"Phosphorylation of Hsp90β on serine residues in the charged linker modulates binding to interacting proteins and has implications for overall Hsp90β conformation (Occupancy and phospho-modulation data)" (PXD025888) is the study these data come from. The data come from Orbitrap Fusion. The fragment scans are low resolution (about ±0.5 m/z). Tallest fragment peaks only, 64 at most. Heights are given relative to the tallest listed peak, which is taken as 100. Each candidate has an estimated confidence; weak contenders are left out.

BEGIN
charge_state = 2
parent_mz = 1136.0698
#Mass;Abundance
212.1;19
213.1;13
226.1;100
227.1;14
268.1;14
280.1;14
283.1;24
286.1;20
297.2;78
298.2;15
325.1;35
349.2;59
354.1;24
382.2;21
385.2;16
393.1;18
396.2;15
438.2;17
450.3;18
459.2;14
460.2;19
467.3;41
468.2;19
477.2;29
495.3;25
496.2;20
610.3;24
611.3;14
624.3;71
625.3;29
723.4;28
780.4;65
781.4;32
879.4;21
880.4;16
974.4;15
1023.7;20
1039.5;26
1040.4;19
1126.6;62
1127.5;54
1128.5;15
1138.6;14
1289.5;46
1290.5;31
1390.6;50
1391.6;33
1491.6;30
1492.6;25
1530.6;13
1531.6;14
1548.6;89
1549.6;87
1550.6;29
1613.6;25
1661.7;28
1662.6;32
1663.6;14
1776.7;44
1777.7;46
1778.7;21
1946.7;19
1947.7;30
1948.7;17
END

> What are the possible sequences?
GPAVGIDLGTTYSC[Carbamidomethyl]VGVFQHGK[Label:13C(6)15N(2)]
Match confidence: confident

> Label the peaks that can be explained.
y2: 212.1
y3: 349.2
y5: 624.3
y8: 879.4
y9: 1039.5
y10: 1126.6
y11: 1289.5
y12: 1390.6
y14: 1548.6
y15: 1661.7
y16: 1776.7
y19++: 1023.7
b3: 226.1
b4: 325.1
b5: 382.2
b6: 495.3
b7: 610.3
y4-H2O: 459.2
y4-NH3: 460.2
a4: 297.2
a5: 354.1
a6: 467.3
y4 or b6-H2O: 477.2
y6 or b8: 723.4
y7 or b9: 780.4
y13 or b15: 1491.6
b16-H2O or y14-H2O: 1530.6
y5 isotope: 625.3
y9 isotope: 1040.4
y11 isotope: 1290.5
y12 isotope: 1391.6
y14 isotope: 1549.6
y15 isotope: 1662.6
y16 isotope: 1777.7

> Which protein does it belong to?
Heat shock cognate 71 kDa protein (HSPA8, P11142), residues 4 to 25.